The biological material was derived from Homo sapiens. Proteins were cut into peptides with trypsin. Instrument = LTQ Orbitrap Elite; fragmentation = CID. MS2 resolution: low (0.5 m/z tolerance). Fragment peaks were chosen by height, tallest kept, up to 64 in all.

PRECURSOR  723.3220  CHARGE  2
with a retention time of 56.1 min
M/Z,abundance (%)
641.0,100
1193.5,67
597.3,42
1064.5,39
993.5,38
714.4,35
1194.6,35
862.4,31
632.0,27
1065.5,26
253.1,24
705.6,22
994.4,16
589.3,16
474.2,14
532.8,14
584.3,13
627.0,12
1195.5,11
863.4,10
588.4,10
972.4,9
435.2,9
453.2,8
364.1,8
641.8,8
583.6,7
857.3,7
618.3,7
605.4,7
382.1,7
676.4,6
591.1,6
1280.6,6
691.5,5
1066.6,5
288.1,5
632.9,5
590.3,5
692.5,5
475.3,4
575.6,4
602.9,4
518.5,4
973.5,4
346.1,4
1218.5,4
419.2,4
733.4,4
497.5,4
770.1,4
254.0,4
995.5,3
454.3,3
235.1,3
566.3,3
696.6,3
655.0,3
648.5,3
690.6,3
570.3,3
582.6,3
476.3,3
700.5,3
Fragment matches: y2 (253.1), y3 (382.1), y4 (453.2), y5 (584.3), y8 (857.3), y9 (972.4), y11 (1218.5), b4 (474.2), b5 (589.3), b6 (676.4), b7 (733.4), b8 (862.4), b9 (993.5), b10 (1064.5), b10++ (532.8), b11 (1193.5), b11++ (597.3), b12 (1280.6), b12++ (641.0), y2-H2O (235.1), y3-H2O (364.1), y4-H2O (435.2), b11-H2O++ (588.4), p-H2O++ (714.4), y4 iso1 (454.3), b4 iso1 (475.3), b5 iso1 (590.3), b8 iso1 (863.4), y9 iso1 (973.5), b9 iso1 (994.4), b10 iso1 (1065.5), b11 iso1 (1194.6)
Proposed sequence: ARFVDSGEMAESF
Probability: 0.99
Elemental formula: C62H92N16O22S
Monoisotopic mass: 1444.6293 Da
Precursor mass error: +0.1 ppm
Share of listed intensity explained: 76%
Source protein: Histone acetyltransferase p300 (EP300, Q09472)
Taxon: Homo sapiens
Neutral mass: 1444.629 Da
Peptide ends: one end was not made by the enzyme